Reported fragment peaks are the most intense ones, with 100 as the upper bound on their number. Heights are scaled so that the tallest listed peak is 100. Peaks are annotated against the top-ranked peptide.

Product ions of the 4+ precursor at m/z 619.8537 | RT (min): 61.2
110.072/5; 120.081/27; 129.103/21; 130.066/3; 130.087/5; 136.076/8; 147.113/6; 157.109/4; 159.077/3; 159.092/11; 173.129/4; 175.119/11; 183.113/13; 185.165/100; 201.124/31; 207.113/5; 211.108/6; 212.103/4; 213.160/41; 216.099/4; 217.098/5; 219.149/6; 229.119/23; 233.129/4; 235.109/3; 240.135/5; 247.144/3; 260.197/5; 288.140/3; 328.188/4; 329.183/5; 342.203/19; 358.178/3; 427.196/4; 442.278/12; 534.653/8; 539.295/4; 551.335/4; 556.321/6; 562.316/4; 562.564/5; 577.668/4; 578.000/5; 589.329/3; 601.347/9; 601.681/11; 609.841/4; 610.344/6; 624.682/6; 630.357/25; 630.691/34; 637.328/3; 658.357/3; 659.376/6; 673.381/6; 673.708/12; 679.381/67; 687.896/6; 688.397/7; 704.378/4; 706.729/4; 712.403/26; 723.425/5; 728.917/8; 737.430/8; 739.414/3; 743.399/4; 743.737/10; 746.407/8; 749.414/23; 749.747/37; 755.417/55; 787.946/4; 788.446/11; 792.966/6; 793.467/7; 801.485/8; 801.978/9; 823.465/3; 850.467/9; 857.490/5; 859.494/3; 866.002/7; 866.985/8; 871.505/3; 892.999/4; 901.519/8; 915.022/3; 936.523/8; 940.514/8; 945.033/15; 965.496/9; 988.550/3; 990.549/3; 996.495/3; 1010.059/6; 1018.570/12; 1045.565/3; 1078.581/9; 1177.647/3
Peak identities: a2 185.165; y17+++ 679.381; y19+++ 755.417; b2 213.160; y16+++ isotope 630.691; int VE-CO 201.124; immonium F 120.081; y18+++ 712.403; y16+++ 630.357; int VE 229.119; b3 342.203; y16++ 945.033; y17++ 1018.570; y4 442.278; y15+++ isotope 601.681; y1 175.119; y20+++ 788.446; y15+++ 601.347; b7 746.407; y12-NH3++ 728.917; y12++ 737.430; immonium Y 136.076; y13+++ 534.653; y16-NH3++ 936.523; y15++ 901.519; y14++ 866.002; y11++ isotope 688.397; y13-NH3++ isotope 793.467; int VE-H2O 211.108; y17-NH3++ 1010.059; int VF-CO 219.149; y11++ 687.896; y5 556.321; y13-NH3++ 792.966; int FS-CO 207.113; y14-NH3++ 857.490; y14+++ isotope 578.000; int AEK 329.183; int FS-H2O 217.098; int NP 212.103; y15-NH3++ 892.999; y1-H2O 157.109; y5-NH3 539.295; y14+++ 577.668; int VEV 328.188; int VF 247.144; int SA 159.077; int FS 235.109
Candidate peptides: {"LVEVFSAEKVYMVRLRNPLGR": "99%"}
Mods: none
Formula: C112H186N32O29S
Theoretical neutral mass: 2475.3784 Da
Intensity explained: 67%
Cleavages seen: 13 of 20
From protein: Calpain-6 (CAPN6, Q9Y6Q1)
Position in protein: 268-288
Organism: Homo sapiens
Measured neutral mass: 2475.386 Da
Stretches of unproven order: Y11-R16, P18-G20

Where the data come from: The specimen is from Homo sapiens. The sample was digested using trypsin. The data were collected using HCD fragmentation.